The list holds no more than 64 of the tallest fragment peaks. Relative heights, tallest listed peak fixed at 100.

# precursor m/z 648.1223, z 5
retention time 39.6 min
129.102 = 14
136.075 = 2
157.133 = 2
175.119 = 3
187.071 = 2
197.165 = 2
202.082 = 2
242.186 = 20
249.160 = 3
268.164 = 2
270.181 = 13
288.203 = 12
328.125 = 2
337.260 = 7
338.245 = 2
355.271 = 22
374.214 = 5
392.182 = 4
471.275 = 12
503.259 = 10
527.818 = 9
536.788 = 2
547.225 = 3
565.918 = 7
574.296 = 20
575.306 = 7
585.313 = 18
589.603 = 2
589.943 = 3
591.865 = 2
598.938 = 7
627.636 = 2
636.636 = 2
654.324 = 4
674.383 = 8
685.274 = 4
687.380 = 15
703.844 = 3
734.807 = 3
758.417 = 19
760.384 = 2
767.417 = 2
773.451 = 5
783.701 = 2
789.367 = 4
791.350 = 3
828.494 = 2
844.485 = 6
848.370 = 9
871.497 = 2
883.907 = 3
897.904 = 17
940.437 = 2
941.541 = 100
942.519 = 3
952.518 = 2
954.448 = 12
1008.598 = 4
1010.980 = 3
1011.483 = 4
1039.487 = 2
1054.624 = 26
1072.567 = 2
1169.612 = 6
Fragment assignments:
175.119 → y(1)
374.214 → y(3)
503.259 → y(4)
574.296 → y(5)
687.380 → y(6)
758.417 → y(7)
871.497 → y(8)
1072.567 → y(10)
536.788 → y(10)++
187.071 → b(2)
685.274 → b(13)++
734.807 → b(14)++
791.350 → b(15)++
848.370 → b(16)++
565.918 → b(16)+++
897.904 → b(17)++
598.938 → b(17)+++
954.448 → b(18)++
636.636 → b(18)+++
1010.980 → b(19)++
1039.487 → b(20)++
789.367 → b(23)+++
1011.483 → b(19)++ isotope
Candidate peptides:
- ADSDPHGPHTC[Carbamidomethyl]GHVLNVIIGSNSLALAEAQR (0.99)
Molecular formula: C136H218N44O46S | Share of listed intensity explained: 31% | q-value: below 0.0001 | Source protein: Glycerate kinase (Glyctk, Q8QZY2) | Protein's organism: Mus musculus | Order not fixed by the main ion series: A1-D2, S3-H13, N22-S23, A29-Q30

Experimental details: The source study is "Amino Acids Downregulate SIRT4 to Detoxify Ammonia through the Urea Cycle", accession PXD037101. The sample was taken from Mus musculus. The sample: material: liver; extract: carbamyl-lysine peptide immunoenrichment. enzyme=trypsin. Instrument: Orbitrap Fusion Lumos (fragmentation by HCD).